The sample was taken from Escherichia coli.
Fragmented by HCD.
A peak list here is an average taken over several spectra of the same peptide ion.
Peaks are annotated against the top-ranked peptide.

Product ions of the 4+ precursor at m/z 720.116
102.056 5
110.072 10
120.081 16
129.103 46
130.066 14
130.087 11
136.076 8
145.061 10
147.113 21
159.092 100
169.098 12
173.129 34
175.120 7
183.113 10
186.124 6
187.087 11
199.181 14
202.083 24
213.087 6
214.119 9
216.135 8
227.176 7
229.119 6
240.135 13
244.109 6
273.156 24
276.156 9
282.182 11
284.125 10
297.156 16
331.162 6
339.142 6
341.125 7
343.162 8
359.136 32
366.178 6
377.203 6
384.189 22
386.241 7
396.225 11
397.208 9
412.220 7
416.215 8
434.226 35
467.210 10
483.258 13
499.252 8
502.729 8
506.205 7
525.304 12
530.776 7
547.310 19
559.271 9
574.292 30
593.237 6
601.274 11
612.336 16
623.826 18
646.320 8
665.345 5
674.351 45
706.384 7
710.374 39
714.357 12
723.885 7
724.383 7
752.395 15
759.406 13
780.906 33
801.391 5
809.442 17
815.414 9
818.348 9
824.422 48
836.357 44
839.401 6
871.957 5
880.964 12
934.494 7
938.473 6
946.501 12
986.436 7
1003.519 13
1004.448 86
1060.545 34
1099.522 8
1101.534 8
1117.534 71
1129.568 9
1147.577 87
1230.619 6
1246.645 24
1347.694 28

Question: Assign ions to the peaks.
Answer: 102.056 imm. E, 110.072 imm. H, 120.081 imm. F, 129.103 y1-H2O, 130.087 y1-NH3, 136.076 imm. Y, 145.061 a2, 147.113 y1, 159.092 imm. W, 169.098 int. PA, 199.181 int. LL-CO, 202.083 int. SGG, 213.087 int. DP, 214.119 int. GGV, 216.135 int. SK, 227.176 int. LL, 244.109 int. GW, 276.156 y2, 282.182 int. PAL, 284.125 int. DPA, 331.162 int. SKD, 339.142 int. SGGH, 341.125 b3-H2O, 359.136 b3, 377.203 y3, 397.208 int. DPAL, 412.220 int. KDPA, 416.215 y4-H2O, 434.226 y4, 467.210 b8^2, 502.729 b9^2, 506.205 b4, 530.776 y10^2, 547.310 y5, 559.271 b10^2, 574.292 y11^2, 593.237 b5, 623.826 y12^2, 665.345 y13-H2O^2, 674.351 y13^2, 710.374 y6, 723.885 y14^2, 724.383 y14^2 iso1, 752.395 y15^2, 780.906 y16^2, 809.442 y7, 815.414 b24^3, 818.348 b7-H2O, 824.422 y17^2, 836.357 b7, 871.957 y18-H2O^2, 880.964 y18^2, 946.501 y8, 986.436 b9-H2O, 1003.519 y9, 1004.448 b9, 1060.545 y10, 1099.522 b10-H2O, 1117.534 b10, 1129.568 y11-H2O, 1147.577 y11, 1230.619 b11, 1246.645 y12, 1347.694 y13

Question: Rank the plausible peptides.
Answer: DGWFSKDPALLSGGVTVSGGHVYIGTEK
ID confidence: 99%

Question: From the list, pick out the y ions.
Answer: y1, y2, y3, y4, y5, y6, y7, y8, y9, y10, y11, y12, y13, y14, y15, y16, y17 and y18.

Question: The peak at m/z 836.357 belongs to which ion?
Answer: m/z 836.357 = b7; the first 7 residues (DGWFSKD), charge 1+.

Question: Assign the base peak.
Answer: m/z 159.092 is due to imm. W, that is, the immonium ion of tryptophan.

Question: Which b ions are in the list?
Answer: b3, b4, b5, b7, b8, b9, b10, b11 and b24.